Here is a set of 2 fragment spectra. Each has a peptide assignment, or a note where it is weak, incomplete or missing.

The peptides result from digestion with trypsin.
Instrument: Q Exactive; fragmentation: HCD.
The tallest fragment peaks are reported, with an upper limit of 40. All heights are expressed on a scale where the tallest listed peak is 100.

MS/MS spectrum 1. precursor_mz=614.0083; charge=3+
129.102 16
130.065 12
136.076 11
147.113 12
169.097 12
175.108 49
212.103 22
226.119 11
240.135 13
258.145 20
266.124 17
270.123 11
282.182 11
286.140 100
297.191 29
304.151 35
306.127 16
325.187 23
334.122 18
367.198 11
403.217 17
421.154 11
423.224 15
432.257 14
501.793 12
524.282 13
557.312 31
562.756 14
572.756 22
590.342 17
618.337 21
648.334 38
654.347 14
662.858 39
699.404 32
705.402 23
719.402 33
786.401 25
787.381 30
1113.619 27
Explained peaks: nothing assigned
ID: none found

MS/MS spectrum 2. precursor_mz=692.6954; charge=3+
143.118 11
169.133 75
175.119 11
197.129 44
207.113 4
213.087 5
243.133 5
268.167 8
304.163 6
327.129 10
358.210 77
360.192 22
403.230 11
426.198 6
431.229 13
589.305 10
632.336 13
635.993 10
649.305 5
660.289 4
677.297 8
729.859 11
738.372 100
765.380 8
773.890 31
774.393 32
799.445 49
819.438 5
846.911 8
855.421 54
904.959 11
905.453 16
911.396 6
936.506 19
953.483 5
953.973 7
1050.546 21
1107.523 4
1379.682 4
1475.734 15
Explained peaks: a2 = 143.118, int(PV-CO) = 169.133, y1 = 175.119, int(PV) = 197.129, b3 = 268.167, int(PND) = 327.129, int(PVY) = 360.192, y3 = 403.230, int(PNDV) = 426.198, int(PVYA) = 431.229, y4 = 589.305, y16^3 = 635.993, int(PNDVNH) = 677.297, y12-NH3^2 = 729.859, y12^2 = 738.372, y13-NH3^2 = 765.380, y13^2 = 773.890, y13^2 isotope = 774.393, y6 = 799.445, y14-NH3^2 = 846.911, y14^2 = 855.421, y15^2 = 904.959, y15^2 isotope = 905.453, y7 = 936.506, y16^2 = 953.483, y8 = 1050.546, y12 = 1475.734
ID: GIPVYAPNDVNHPLWIDR
Certainty: confident
Chemical formula: C96H142N26O26
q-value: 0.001